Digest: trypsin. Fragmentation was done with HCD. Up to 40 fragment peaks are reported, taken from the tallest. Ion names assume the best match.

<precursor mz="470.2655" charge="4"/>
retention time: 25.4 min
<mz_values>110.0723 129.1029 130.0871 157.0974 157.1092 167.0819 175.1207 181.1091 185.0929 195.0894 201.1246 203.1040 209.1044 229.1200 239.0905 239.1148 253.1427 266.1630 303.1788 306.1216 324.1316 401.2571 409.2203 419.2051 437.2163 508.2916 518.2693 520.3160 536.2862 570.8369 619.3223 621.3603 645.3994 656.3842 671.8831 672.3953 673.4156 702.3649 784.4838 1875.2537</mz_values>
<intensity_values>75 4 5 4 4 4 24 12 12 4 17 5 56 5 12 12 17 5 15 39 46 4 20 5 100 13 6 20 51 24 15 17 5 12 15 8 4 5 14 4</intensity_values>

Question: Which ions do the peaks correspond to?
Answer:
mz,ion
110.0723,Imm-H
157.1092,y1-H2O
175.1207,y1
181.1091,a2
185.0929,int. TT-H2O
201.1246,int. VT
203.1040,int. TT
209.1044,b2
229.1200,int. DI
239.1148,int. TH
266.1630,int. HK
303.1788,y3
306.1216,b3-H2O
324.1316,b3
401.2571,y7++
409.2203,a4
419.2051,b4-H2O
437.2163,b4
508.2916,a5
518.2693,b5-H2O
520.3160,y9++
536.2862,b5
570.8369,y10++
619.3223,b6-H2O
621.3603,y11++
656.3842,y6-NH3
671.8831,y12++
673.4156,y6
784.4838,y7-NH3

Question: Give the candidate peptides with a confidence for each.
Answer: HADIVTTTTHKTLRGAR
Reliability: high
Also possible: none close

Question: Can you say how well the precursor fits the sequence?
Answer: The error is +5.2 ppm relative to the theoretical m/z of 470.2631.